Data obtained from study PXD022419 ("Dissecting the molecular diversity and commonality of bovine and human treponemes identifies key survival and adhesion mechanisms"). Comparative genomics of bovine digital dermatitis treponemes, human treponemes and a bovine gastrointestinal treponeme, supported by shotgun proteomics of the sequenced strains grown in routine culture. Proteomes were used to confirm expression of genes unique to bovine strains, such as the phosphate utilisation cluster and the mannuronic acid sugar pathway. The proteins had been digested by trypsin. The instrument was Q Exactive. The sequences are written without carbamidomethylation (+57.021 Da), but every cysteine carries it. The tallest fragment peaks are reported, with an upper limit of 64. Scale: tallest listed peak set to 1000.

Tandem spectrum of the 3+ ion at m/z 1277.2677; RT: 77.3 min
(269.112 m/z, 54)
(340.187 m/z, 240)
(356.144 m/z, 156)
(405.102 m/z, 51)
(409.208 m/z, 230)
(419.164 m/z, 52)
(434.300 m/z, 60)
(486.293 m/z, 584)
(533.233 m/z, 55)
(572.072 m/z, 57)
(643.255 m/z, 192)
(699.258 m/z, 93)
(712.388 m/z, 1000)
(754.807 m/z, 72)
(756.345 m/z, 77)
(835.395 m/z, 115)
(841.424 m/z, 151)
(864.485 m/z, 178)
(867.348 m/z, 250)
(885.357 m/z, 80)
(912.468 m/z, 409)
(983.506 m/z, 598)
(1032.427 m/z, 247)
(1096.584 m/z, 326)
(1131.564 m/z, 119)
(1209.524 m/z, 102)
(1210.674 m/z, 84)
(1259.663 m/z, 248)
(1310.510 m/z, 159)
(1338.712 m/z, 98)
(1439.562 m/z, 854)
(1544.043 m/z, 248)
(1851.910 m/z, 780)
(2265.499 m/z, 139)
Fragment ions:
* 486.293 = y4
* 712.388 = y6
* 841.424 = y7
* 912.468 = y8
* 983.506 = y9
* 1096.584 = y10
* 1338.712 = y12
* 1851.910 = y17
* 699.258 = b6
* 885.357 = b8
* 1032.427 = b9
* 1310.510 = b11
* 1439.562 = b12
* 867.348 = b8-18
* 340.187 = internal PEI
* 356.144 = internal EPE
* 643.255 = internal PEESAE
Leading candidate: DDTHTESVFYDEPEISLPEESAEILAAEPEPEIK (0.90)
Chemical formula: C168H253N37O65; Error: +4.8 ppm; Share of listed intensity explained: 76%; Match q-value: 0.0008; Neutral mass: 3828.781 Da